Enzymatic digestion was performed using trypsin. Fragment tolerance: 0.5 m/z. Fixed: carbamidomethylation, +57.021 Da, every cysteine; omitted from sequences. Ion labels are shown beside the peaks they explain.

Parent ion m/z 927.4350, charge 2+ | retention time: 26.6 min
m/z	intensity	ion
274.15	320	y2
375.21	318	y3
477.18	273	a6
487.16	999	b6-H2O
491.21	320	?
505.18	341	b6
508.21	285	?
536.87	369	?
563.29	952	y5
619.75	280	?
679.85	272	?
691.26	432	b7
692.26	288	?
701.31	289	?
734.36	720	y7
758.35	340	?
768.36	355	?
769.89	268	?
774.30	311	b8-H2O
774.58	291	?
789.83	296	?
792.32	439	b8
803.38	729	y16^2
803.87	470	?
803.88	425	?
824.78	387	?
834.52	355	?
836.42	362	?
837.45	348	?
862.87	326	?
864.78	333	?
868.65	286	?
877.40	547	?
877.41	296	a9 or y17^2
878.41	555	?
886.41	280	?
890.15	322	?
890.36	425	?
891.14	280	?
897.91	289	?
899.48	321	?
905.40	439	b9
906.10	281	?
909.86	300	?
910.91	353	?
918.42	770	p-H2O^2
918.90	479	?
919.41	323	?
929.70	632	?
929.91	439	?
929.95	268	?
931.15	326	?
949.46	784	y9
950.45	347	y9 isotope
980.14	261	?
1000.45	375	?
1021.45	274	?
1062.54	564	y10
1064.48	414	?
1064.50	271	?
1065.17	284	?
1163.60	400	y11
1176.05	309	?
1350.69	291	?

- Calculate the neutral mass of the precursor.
  1852.855 Da; that is (m/z − 1.00728) times 2.

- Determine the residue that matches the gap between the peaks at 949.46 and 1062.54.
  The spacing of 113.08 matches leucine or isoleucine (L/I), whose residue mass is 113.08.

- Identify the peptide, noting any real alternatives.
  TM[+15.9949]AGGAWTLNTGNSTTVR (99%)

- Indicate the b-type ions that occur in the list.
  b6, b7, b8 and b9.

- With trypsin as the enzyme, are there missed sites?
  The peptide contains none.

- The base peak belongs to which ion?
  m/z 487.16 is labelled b6-H2O, which refers to the first 6 residues (TMAGGA), charge 1+ after loss of water.